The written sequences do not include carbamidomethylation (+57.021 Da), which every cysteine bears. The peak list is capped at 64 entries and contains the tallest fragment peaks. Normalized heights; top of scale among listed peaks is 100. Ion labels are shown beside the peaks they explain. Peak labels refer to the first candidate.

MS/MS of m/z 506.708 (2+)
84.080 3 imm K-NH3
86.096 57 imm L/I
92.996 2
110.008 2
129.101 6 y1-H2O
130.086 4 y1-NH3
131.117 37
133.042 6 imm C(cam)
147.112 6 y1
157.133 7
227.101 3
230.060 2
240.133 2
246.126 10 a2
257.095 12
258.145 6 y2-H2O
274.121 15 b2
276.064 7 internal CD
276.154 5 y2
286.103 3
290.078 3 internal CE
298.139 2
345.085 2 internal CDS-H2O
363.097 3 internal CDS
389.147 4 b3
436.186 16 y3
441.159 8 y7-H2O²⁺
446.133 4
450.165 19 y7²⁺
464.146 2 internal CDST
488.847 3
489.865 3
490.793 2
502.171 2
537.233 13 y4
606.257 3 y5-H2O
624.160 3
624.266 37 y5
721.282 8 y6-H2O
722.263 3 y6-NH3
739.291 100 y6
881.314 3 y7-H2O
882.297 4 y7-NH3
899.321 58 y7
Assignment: LCDSTCEK
Confidence: 0.99
Modified residues: only the fixed ones | Elemental formula: C38H65N11O17S2 | Calculated mass: 1011.4001 Da | Intensity explained: 82% | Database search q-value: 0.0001 | Order not shown by the fragments: none

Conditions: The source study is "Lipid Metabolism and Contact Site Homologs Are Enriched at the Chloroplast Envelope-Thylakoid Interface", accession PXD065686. Organism(s): Lathyrus oleraceus. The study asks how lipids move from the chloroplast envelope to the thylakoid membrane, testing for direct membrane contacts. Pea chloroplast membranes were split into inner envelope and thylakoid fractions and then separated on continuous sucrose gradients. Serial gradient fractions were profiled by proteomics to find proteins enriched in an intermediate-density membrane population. Recorded for this sample: material: chloroplast membrane fraction; extract: sucrose gradient membrane fraction, in-gel tryptic digest. The proteins had been digested by trypsin. Mass spectrometer: Orbitrap Eclipse.